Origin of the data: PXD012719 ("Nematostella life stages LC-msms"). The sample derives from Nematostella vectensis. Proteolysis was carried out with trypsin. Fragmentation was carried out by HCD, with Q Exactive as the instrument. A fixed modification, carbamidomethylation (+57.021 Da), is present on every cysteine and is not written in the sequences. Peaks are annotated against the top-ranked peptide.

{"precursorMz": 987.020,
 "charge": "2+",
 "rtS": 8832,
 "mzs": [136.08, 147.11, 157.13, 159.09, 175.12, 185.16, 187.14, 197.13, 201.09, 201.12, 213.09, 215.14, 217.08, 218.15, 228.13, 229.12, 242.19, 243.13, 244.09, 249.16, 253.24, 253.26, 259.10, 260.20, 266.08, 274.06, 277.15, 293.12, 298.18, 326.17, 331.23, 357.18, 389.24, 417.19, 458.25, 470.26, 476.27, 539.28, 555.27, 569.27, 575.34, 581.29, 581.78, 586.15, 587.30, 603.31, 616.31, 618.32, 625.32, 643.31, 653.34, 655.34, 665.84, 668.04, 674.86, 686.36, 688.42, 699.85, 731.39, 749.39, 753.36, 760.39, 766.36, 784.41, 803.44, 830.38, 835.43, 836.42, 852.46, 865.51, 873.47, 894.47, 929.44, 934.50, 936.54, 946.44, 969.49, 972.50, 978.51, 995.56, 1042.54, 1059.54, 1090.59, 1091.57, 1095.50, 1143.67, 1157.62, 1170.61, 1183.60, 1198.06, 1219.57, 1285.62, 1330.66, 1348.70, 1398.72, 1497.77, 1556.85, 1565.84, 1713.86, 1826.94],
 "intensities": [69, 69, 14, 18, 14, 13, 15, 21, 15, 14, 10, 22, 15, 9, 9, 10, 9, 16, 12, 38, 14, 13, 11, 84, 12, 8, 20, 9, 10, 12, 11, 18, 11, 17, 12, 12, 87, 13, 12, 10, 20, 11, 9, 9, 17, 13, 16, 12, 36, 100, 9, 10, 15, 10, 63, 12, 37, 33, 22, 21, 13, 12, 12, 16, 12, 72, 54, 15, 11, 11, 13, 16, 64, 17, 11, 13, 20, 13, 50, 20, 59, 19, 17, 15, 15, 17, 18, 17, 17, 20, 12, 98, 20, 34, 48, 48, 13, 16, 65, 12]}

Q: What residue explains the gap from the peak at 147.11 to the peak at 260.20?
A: The two peaks differ by 113.09; this matches leucine or isoleucine (L/I), residue mass 113.08.

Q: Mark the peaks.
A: 147.11 y1, 201.12 internal DI-CO, 215.14 internal EI-CO, 217.08 internal SE, 229.12 internal DI, 242.19 y2-H2O, 243.13 internal EI, 244.09 internal QD, 260.20 y2, 357.18 internal LQD, 389.24 y3, 417.19 b3, 470.26 internal IQDI, 476.27 y4, 575.34 y5, 587.30 b5, 643.31 b11^2, 688.42 y6, 699.85 b12^2, 749.39 b13^2, 803.44 y7, 830.38 b7, 978.51 precursor-NH3^2, 1042.54 b9, 1143.67 y10, 1170.61 b10, 1285.62 b11, 1398.72 b12, 1497.77 b13, 1556.85 y14, 1713.86 b15, 1826.94 b16

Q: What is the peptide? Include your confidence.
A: RMEGLQDVIQDIVSEIK - very high

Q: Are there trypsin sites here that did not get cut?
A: 1 found, after R1.